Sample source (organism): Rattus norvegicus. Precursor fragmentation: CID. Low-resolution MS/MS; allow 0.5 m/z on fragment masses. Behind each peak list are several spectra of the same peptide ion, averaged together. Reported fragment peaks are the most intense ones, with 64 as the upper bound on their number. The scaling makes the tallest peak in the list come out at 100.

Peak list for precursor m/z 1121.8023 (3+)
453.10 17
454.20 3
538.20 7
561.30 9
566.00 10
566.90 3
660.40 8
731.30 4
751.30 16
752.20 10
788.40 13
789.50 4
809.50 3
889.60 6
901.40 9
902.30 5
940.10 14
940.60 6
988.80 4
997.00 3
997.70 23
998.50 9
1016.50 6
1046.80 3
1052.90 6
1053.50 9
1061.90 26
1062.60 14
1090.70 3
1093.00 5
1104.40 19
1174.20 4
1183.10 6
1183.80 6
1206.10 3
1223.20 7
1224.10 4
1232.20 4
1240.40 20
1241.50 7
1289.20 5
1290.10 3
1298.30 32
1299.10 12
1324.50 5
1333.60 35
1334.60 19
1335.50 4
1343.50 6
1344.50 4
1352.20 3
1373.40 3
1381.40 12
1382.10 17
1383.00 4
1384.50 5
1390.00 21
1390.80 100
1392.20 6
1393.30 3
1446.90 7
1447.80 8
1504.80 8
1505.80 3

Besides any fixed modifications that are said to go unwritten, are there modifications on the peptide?
Yes, record carbamidomethylation on C15.

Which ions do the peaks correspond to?
561.30 y(4); 660.40 y(5) +V; 731.30 y(6) +A; 788.40 y(7) +G; 901.40 y(8) +L; 1016.50 y(9) +D; 809.50 y(14)(2+); 940.10 y(16)(2+) +TC[Carbamidomethyl]; 997.70 y(17)(2+) +D; 1061.90 y(18)(2+) +E; 1183.10 y(20)(2+) +EI; 1240.40 y(21)(2+) +D; 1298.30 y(22)(2+) +D; 1333.60 y(23)(2+) +A; 1390.80 y(24)(2+) +N; 1504.80 y(26)(2+) +DI; 453.10 b(4)-H2O; 751.30 b(7)-H2O; 454.20 b(4)-H2O M+1; 752.20 b(7)-H2O M+1; 789.50 y(7) M+1; 902.30 y(8) M+1

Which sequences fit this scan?
1. EPEDINADDEIEDTC[Carbamidomethyl]DNKEDDLGAVEEQR [99%]

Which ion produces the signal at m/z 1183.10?
m/z 1183.10 is identified as y(20)(2+), representing the last 20 residues (EIEDTCDNKEDDLGAVEEQR), charge 2+.